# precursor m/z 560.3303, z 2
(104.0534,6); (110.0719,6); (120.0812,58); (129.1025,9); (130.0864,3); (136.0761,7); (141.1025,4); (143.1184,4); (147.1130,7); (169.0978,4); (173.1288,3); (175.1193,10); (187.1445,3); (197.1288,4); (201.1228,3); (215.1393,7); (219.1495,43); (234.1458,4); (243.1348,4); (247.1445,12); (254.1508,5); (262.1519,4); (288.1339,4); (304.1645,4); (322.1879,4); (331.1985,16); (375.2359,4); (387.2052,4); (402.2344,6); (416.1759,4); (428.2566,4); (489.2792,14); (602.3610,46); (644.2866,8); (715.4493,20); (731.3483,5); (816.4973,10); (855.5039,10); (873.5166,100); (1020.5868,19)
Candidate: VFGTILNISR (high)
Cleavages seen: 9 of 9
Protein match: RNA-binding protein, putative (Tb06.4M18.1180, Q584Q1)
Residues: 304-313
Observed mass: 1118.646 Da
Assignments: 120.08 is Imm-F; 173.13 is int IS-CO; 175.12 is y1; 187.14 is int TI-CO; 197.13 is int TI-H2O; 201.12 is int IS; 215.14 is int TI; 219.15 is a2; 247.14 is b2; 262.15 is y2; 304.16 is b3; 375.24 is y3; 387.21 is b4-H2O; 428.26 is y8-H2O^2+; 489.28 is y4; 602.36 is y5; 715.45 is y6; 816.50 is y7; 855.50 is y8-H2O; 873.52 is y8; 1020.59 is y9

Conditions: Sample: Trypanosoma brucei. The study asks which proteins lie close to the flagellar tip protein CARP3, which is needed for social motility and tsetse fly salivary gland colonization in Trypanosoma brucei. BioID streptavidin enrichment; short SDS-PAGE single band, reduction, alkylation, in-gel trypsin digest; nanoLC C18 108 min gradient on Q Exactive, positive mode, top-12 data-dependent HCD. Sample conditions: material: cells; time: bloodstream form. Digestion of the proteins employed trypsin. Measured on Q Exactive. Multiply charged fragments may be listed at their singly charged m/z, since the data were charge-deconvoluted.